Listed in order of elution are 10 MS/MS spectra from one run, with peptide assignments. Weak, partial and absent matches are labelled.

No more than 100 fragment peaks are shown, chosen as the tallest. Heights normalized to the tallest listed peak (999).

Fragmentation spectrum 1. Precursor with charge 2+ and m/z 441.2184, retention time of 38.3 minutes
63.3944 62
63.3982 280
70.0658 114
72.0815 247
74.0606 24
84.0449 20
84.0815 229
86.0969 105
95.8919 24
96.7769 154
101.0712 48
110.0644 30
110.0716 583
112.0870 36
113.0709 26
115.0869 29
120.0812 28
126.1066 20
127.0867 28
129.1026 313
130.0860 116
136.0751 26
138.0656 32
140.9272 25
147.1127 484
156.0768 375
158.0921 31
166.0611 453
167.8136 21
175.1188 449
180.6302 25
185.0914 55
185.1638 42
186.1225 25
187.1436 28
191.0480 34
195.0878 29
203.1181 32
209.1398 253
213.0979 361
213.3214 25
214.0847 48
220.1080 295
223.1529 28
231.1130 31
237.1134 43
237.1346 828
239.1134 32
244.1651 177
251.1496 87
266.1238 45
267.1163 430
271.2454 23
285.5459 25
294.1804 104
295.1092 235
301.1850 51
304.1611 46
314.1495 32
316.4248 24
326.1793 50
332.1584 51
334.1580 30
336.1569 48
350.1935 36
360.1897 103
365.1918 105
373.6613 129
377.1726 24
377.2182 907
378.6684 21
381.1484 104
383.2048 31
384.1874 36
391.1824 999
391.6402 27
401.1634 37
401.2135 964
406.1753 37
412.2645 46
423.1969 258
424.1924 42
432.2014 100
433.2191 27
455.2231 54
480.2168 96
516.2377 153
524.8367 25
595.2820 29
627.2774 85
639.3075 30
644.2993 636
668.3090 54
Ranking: {"VHQDPER with an M+1 precursor": 0.99}
Modifications: none; Formula: C36H57N13O13
Ion assignments:
175.1188 y(1)
304.1611 y(2)
401.2135 y(3)
516.2377 y(4)
644.2993 y(5)
391.1824 y(6)++
237.1346 b(2)
365.1918 b(3)
480.2168 b(4)
158.0921 y(1)-NH3
383.2048 y(3)-H2O
384.1874 y(3)-NH3
627.2774 y(5)-NH3
209.1398 a(2)
432.2014 precursor-NH3++
266.1238 HQ internal
381.1484 HQD internal
70.0658 immonium P
72.0815 immonium V
84.0449 immonium E-H2O
101.0712 immonium Q
110.0716 immonium H
112.0870 immonium R-NH3

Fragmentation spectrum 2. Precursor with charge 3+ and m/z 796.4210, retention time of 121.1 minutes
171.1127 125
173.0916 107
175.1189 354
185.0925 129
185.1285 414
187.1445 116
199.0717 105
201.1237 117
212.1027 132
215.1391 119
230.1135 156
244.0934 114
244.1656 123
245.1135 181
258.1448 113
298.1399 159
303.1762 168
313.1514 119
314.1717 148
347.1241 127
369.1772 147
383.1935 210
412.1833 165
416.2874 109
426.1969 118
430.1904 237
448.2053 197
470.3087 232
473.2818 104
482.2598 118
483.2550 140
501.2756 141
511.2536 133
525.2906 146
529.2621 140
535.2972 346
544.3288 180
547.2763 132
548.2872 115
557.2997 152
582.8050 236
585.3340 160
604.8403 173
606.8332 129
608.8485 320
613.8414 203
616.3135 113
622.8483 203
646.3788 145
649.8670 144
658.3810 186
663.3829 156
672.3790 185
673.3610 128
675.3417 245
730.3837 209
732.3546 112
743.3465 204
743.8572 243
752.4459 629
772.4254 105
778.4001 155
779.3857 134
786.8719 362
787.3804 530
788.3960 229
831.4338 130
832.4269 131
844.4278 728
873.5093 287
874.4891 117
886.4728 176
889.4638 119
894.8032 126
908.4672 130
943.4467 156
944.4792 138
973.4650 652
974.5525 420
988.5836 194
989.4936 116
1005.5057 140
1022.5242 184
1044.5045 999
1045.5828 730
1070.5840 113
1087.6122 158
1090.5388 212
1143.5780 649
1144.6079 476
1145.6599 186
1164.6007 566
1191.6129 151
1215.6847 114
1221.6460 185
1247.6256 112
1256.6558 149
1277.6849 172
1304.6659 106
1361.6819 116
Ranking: {"RVTIN[+0.9840]KDTTTIVAEGNEAAVGAR": 0.98}
Modifications: deamidation on N5; Formula: C99H171N31O37
Ion assignments:
175.1189 y(1)
303.1762 y(3)
473.2818 y(5)
673.3610 y(7)
844.4278 y(9)
973.4650 y(10)
1044.5045 y(11)
1143.5780 y(12)
1256.6558 y(13)
470.3087 b(4)
585.3340 b(5)
622.8483 b(11)++
672.3790 b(12)++
772.4254 b(14)++
557.2997 b(10)-H2O++
613.8414 b(11)-H2O++
663.3829 b(12)-H2O++

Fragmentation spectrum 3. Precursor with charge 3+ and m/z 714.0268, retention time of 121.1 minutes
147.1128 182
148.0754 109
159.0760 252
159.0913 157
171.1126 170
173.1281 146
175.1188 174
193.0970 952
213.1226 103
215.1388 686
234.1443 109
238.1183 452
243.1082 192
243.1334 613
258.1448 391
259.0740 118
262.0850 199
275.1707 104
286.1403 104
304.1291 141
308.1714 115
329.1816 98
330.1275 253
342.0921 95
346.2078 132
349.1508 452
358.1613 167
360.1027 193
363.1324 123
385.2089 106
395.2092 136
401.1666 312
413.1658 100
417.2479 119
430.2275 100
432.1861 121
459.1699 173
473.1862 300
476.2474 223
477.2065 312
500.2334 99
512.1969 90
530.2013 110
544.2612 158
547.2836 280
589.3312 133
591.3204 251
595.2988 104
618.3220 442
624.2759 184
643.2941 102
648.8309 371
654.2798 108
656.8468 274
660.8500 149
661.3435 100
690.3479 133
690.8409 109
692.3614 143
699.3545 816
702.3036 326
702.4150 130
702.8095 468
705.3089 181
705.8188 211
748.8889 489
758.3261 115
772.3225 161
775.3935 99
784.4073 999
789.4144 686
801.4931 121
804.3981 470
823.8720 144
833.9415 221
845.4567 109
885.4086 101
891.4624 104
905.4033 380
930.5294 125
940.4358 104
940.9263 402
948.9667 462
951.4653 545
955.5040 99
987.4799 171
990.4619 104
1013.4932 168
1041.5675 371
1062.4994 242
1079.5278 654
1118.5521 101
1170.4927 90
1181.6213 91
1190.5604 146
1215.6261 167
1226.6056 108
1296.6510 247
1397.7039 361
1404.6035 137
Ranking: {"IEDDVAVTN[+0.9840]GGHEVLTAAAQK with an M+1 precursor": 0.90}
Modifications: deamidation on N9; Formula: C90H147N25O35
Ion assignments:
147.1128 y(1)
275.1707 y(2)
346.2078 y(3)
417.2479 y(4)
589.3312 y(6)
702.4150 y(7)
801.4931 y(8)
930.5294 y(9)
1181.6213 y(12)
591.3204 y(12)++
1296.6510 y(13)
648.8309 y(13)++
1397.7039 y(14)
699.3545 y(14)++
748.8889 y(15)++
784.4073 y(16)++
833.9415 y(17)++
891.4624 y(18)++
948.9667 y(19)++
1013.4932 y(20)++
243.1334 b(2)
358.1613 b(3)
473.1862 b(4)
643.2941 b(6)
258.1448 y(2)-NH3
329.1816 y(3)-NH3
690.3479 y(14)-H2O++
690.8409 y(14)-NH3++
775.3935 y(16)-H2O++
940.4358 b(9)-H2O
215.1388 a(2)
286.1403 DVA internal
330.1275 DDV internal
342.0921 EDD-H2O internal
360.1027 EDD internal
385.2089 DVAV internal
401.1666 DDVA internal
459.1699 EDDV internal

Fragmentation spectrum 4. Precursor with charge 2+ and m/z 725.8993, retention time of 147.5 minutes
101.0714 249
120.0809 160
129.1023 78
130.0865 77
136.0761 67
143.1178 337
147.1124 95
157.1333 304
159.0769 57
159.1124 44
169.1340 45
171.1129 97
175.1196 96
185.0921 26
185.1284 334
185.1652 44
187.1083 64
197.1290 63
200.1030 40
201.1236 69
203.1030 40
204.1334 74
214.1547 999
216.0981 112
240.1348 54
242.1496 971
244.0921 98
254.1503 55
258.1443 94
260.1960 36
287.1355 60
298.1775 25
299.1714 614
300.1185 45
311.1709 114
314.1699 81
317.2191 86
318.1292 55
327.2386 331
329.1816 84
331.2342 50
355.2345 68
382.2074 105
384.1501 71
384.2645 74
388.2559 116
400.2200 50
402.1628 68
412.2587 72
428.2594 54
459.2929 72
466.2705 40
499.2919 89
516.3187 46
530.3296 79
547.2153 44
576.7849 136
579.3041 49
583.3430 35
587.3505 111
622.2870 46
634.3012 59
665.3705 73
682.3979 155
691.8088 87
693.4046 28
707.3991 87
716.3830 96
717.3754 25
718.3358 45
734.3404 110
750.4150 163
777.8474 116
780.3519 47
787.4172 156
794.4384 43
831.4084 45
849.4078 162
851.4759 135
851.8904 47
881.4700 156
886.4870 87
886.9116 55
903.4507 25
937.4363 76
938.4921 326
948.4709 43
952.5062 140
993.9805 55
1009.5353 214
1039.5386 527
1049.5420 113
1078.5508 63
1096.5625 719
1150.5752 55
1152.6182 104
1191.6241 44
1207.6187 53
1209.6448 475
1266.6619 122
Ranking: not identified

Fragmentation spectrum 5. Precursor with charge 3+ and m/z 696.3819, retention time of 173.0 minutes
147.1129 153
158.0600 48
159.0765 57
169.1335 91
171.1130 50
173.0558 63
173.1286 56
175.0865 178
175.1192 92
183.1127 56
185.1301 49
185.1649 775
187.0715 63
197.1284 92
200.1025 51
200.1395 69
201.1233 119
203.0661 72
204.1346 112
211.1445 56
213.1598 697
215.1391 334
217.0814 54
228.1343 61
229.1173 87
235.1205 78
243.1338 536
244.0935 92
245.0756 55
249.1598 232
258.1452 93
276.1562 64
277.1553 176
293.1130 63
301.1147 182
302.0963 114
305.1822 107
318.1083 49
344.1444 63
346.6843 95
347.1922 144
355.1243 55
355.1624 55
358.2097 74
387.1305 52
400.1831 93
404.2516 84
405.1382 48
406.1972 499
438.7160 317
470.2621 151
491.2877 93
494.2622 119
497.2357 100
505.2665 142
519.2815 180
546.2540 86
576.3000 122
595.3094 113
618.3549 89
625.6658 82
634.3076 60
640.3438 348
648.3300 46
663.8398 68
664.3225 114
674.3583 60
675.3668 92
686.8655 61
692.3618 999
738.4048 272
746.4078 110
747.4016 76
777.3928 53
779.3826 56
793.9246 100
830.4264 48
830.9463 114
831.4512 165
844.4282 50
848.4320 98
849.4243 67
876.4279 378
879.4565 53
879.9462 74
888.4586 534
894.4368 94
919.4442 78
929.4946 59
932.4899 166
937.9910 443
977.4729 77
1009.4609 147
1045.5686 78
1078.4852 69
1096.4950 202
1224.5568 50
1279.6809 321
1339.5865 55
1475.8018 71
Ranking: {"VLVN[+0.9840]GQPVPHLWAVGDVTGK": 0.98}
Modifications: deamidation on N4; Formula: C96H151N25O27
Ion assignments:
147.1129 y(1)
204.1346 y(2)
305.1822 y(3)
404.2516 y(4)
519.2815 y(5)
576.3000 y(6)
675.3668 y(7)
746.4078 y(8)
932.4899 y(9)
1045.5686 y(10)
1279.6809 y(12)
640.3438 y(12)++
1475.8018 y(14)
738.4048 y(14)++
830.9463 y(16)++
888.4586 y(17)++
937.9910 y(18)++
625.6658 y(18)+++
213.1598 b(2)
793.9246 y(15)-NH3++
879.4565 y(17)-H2O++
879.9462 y(17)-NH3++
595.3094 b(6)-NH3
692.3618 b(7)-NH3
185.1649 a(2)
159.0765 TG internal
169.1335 PV-CO internal
171.1130 AV internal
173.0558 N[+0.9840]G internal
173.1286 VT-CO internal
183.1127 VT-H2O internal
197.1284 PV internal
201.1233 VT internal
228.1343 AVG internal
235.1205 PH internal
258.1452 VTG internal
301.1147 N[+0.9840]GQ internal
400.1831 VN[+0.9840]GQ internal
831.4512 y(16)++ isotope

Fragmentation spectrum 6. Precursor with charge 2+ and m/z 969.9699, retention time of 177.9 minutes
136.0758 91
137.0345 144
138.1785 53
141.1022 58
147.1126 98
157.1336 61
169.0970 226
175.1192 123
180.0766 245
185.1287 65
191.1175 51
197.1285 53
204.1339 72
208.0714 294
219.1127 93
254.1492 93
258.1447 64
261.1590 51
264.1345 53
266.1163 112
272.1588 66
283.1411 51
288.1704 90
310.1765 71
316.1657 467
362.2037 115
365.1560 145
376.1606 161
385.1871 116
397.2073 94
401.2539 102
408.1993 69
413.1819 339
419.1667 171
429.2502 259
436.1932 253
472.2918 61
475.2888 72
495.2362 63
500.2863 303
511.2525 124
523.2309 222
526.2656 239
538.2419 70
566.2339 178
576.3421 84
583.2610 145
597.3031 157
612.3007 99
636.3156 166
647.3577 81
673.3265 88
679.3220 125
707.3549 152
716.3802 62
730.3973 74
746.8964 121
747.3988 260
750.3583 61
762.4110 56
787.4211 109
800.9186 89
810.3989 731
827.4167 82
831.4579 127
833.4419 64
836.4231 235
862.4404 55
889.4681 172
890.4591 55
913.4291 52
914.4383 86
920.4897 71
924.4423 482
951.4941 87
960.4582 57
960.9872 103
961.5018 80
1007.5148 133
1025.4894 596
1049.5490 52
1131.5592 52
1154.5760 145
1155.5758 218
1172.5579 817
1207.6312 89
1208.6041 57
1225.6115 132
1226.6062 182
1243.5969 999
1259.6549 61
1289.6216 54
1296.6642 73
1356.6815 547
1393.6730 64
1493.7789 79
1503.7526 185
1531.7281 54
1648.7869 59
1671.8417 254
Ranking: {"AFTSSM[+15.9949]AAFSSAWTLGTGK with an M+2 precursor": 0.90}
Modifications: oxidation on M6; Formula: C86H129N21O28S
Ion assignments:
147.1126 y(1)
204.1339 y(2)
362.2037 y(4)
475.2888 y(5)
576.3421 y(6)
762.4110 y(7)
833.4419 y(8)
920.4897 y(9)
1007.5148 y(10)
1154.5760 y(11)
1225.6115 y(12)
1296.6642 y(13)
219.1127 b(2)
1207.6312 y(12)-H2O
1208.6041 y(12)-NH3
924.4423 y(18)-H2O++
191.1175 a(2)
960.4582 precursor-NH3++
1155.5758 y(11) isotope
1226.6062 y(12) isotope

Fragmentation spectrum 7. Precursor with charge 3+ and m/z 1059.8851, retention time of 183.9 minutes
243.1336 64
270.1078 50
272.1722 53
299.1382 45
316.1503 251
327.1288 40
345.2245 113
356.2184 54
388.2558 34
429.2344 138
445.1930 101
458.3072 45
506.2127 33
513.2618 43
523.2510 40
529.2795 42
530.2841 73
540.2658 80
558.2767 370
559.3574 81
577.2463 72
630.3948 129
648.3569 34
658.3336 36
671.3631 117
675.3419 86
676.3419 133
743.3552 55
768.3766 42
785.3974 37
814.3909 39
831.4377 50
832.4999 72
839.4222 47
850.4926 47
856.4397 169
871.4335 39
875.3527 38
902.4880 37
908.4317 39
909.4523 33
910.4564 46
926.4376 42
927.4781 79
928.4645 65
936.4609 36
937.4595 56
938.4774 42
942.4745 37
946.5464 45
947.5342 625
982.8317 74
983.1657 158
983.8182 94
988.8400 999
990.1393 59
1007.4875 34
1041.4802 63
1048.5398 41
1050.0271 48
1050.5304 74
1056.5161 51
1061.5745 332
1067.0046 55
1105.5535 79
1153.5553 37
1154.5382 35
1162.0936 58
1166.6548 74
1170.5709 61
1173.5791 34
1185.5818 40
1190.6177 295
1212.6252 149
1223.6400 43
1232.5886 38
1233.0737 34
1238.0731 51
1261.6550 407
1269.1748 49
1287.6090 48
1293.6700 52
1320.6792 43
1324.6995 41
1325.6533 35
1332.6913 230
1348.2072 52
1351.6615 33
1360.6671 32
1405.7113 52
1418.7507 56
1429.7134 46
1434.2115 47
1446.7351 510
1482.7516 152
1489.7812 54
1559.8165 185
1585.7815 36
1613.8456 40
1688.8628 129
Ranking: {"LVPGN[+0.9840]GTITINGRPGDNYLNYNPAYIAAVK with an M+1 precursor": 0.90}
Modifications: deamidation on N5; Formula: C143H222N38O44
Ion assignments:
388.2558 y(4)
832.4999 y(8)
946.5464 y(9)
1223.6400 y(11)
1613.8456 y(14)
1048.5398 y(19)++
1105.5535 y(20)++
1162.0936 y(21)++
1212.6252 y(22)++
1269.1748 y(23)++
1348.2072 y(25)++
1405.7113 y(26)++
1434.2115 y(27)++
1482.7516 y(28)++
988.8400 y(28)+++
839.4222 b(17)++

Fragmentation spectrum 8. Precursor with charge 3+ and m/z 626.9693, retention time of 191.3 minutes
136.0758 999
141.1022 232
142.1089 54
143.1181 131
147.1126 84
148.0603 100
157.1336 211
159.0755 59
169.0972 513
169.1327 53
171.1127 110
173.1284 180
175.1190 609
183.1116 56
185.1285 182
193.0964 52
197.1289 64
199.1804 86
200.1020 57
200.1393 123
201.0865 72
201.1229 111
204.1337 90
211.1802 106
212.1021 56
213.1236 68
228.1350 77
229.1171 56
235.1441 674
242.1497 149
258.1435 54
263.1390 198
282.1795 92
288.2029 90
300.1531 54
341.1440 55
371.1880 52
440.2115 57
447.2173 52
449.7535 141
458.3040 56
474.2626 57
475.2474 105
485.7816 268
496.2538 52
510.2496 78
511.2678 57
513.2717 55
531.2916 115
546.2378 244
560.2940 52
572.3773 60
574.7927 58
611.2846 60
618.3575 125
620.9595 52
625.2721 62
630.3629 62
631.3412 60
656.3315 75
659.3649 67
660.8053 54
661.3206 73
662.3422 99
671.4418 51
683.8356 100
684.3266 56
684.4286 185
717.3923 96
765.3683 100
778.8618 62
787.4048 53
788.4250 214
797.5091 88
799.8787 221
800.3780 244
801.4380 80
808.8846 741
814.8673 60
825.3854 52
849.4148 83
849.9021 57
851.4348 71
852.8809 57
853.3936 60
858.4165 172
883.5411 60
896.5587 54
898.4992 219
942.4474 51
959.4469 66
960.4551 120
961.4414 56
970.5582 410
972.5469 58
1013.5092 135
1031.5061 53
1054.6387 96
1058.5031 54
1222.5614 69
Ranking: {"YVSYALLAGDASVLQDR plus a calcium ion in place of two protons (+37.947 Da), site not determined": 0.90}
Ion assignments:
175.1190 y(1)
531.2916 y(4)
630.3629 y(5)
717.3923 y(6)
788.4250 y(7)
683.8356 y(13)++
765.3683 y(14)++
808.8846 y(15)++
858.4165 y(16)++
263.1390 b(2)
799.8787 y(15)-H2O++
800.3780 y(15)-NH3++
849.4148 y(16)-H2O++
849.9021 y(16)-NH3++
235.1441 a(2)
620.9595 precursor-H2O+++
242.1497 LAG internal
258.1435 ASV internal
136.0758 immonium Y

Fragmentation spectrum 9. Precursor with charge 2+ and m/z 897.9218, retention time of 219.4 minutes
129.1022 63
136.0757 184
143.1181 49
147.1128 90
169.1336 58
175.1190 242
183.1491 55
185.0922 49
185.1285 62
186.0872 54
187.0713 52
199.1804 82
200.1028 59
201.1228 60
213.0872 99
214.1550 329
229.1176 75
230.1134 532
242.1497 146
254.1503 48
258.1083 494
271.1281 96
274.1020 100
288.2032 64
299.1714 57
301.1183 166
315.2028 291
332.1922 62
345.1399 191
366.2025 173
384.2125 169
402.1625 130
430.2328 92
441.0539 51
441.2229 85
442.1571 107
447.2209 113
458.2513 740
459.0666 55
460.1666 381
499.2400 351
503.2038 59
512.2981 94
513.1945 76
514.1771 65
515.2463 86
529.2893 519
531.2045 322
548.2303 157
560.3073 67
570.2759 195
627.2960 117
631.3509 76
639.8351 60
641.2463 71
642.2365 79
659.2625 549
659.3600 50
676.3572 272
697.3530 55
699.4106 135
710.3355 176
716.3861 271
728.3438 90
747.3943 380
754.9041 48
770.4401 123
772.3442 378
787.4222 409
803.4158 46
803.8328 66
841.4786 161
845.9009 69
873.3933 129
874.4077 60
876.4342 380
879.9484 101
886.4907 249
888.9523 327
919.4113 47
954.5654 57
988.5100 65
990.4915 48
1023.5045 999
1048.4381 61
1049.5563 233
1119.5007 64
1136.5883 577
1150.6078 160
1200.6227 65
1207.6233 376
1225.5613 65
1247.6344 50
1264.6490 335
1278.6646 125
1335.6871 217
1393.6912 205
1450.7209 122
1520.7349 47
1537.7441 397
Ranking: {"AE[+57.0215]SDAQIFEAFAPWR": 0.40, "[+57.0215]-AESDAQIFEAFAPWR": 0.25, "none of these": 0.35}
Ion assignments (top candidate):
175.1190 y(1)
458.2513 y(3)
529.2893 y(4)
676.3572 y(5)
747.3943 y(6)
876.4342 y(7)
1023.5045 y(8)
1136.5883 y(9)
1264.6490 y(10)
1335.6871 y(11)
1450.7209 y(12)
1537.7441 y(13)
258.1083 b(2)
345.1399 b(3)
460.1666 b(4)
531.2045 b(5)
659.2625 b(6)
772.3442 b(7)
919.4113 b(8)
1119.5007 b(10)
441.2229 y(3)-NH3
442.1571 b(4)-H2O
513.1945 b(5)-H2O
641.2463 b(6)-H2O
642.2365 b(6)-NH3
230.1134 a(2)
187.0713 DA internal
200.1028 AQ internal
214.1550 QI-CO internal
242.1497 QI internal
274.1020 E[+57.0215]S internal
402.1625 SDAQ internal

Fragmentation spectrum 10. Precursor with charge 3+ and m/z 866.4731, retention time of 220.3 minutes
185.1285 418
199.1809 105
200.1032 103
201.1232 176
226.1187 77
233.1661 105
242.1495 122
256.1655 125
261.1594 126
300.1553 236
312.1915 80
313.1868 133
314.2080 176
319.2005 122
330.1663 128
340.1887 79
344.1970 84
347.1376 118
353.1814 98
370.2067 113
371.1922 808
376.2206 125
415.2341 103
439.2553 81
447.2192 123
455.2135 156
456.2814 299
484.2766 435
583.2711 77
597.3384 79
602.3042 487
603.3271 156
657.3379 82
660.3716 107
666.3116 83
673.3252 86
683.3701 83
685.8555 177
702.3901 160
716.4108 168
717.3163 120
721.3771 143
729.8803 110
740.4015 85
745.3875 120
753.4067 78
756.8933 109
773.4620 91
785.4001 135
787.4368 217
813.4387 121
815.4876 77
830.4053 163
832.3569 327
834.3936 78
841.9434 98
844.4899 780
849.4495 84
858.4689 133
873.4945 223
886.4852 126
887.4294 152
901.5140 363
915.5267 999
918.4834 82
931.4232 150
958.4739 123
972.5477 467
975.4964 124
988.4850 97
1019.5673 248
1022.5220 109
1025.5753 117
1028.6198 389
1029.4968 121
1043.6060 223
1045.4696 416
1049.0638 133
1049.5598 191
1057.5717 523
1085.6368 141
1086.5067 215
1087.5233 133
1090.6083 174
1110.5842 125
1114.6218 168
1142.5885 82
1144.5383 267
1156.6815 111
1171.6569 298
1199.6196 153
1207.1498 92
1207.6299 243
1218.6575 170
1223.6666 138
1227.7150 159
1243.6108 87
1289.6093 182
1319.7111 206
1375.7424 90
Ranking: {"AIADLPSK[+57.0215]EQLM[+15.9949]AQIAGAINAVATK": 0.45, "AIADLPSKE[+57.0215]QLM[+15.9949]AQIAGAINAVATK": 0.30, "none of these": 0.25}
Ion assignments (top candidate):
319.2005 y(3)
844.4899 y(9)
915.5267 y(10)
1028.6198 y(11)
1156.6815 y(12)
1227.7150 y(13)
1057.5717 y(20)++
1207.1498 y(23)++
185.1285 b(2)
256.1655 b(3)
371.1922 b(4)
484.2766 b(5)
1110.5842 b(10)
1223.6666 b(11)
685.8555 b(12)++
721.3771 b(13)++
785.4001 b(14)++
841.9434 b(15)++
201.1232 y(4)-NH3++
1025.5753 y(20)-CH4SO++
1049.0638 y(20)-NH3++
353.1814 b(4)-H2O
603.3271 b(11)-H2O++
456.2814 a(5)
200.1032 AGA internal
242.1495 IAG internal
300.1553 IAD internal
313.1868 AQI internal
347.1376 M[+15.9949]AQ internal
370.2067 PSK[+57.0215] internal
740.4015 PSK[+57.0215]EQL internal
1049.5598 y(20)-NH3++ isotope

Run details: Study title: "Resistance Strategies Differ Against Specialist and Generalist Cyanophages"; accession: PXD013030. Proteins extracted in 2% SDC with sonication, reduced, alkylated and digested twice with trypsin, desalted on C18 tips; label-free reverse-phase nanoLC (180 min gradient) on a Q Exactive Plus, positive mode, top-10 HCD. Conditions of this sample: organism: Synechococcus; treatment: cyanophage infection. Proteolytic enzyme: trypsin. Fragmentation was done with HCD.